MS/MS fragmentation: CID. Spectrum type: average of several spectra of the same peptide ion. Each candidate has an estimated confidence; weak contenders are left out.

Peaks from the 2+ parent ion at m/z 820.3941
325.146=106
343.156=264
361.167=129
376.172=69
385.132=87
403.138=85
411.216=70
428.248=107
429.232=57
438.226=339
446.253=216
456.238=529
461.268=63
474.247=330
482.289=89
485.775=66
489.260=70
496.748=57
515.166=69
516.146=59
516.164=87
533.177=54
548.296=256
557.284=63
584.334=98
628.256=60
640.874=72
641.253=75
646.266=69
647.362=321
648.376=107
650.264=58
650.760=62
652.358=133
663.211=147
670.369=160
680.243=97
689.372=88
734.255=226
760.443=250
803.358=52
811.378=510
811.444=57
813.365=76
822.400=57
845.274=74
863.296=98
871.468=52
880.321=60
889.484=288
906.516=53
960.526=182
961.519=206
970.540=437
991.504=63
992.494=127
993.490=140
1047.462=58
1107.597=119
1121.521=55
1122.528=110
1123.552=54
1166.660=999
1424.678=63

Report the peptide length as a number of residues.
15 residues in total.

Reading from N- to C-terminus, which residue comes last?
Lysine, symbol K.

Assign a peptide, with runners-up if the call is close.
QSSDDFAELVSNISK (0.99)

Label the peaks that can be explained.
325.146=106 unknown
343.156=264 unknown
361.167=129 unknown
376.172=69 unknown
385.132=87 unknown
403.138=85 unknown
411.216=70 unknown
428.248=107 unknown
429.232=57 int ELVS
438.226=339 unknown
446.253=216 unknown
456.238=529 unknown
461.268=63 y(4)
474.247=330 unknown
482.289=89 unknown
485.775=66 unknown
489.260=70 unknown
496.748=57 unknown
515.166=69 b(5)-H2O
516.146=59 b(5)-NH3
516.164=87 unknown
533.177=54 b(5)
548.296=256 y(5)
557.284=63 unknown
584.334=98 unknown
628.256=60 unknown
640.874=72 unknown
641.253=75 unknown
646.266=69 unknown
647.362=321 y(6)
648.376=107 y(6) M+1
650.264=58 unknown
650.760=62 unknown
652.358=133 unknown
663.211=147 b(6)-NH3
670.369=160 unknown
680.243=97 b(6)
689.372=88 unknown
734.255=226 b(7)-NH3
760.443=250 y(7)
803.358=52 unknown
811.378=510 parent-H2O++
811.444=57 unknown
813.365=76 unknown
822.400=57 unknown
845.274=74 unknown
863.296=98 b(8)-NH3
871.468=52 y(8)-H2O
880.321=60 b(8)
889.484=288 y(8)
906.516=53 unknown
960.526=182 y(9)
961.519=206 y(9) M+1
970.540=437 unknown
991.504=63 unknown
992.494=127 unknown
993.490=140 unknown
1047.462=58 unknown
1107.597=119 y(10)
1121.521=55 unknown
1122.528=110 unknown
1123.552=54 unknown
1166.660=999 unknown
1424.678=63 y(13)

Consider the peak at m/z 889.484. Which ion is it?
It is y(8) at m/z 889.484: the last 8 residues (ELVSNISK), charge 1+.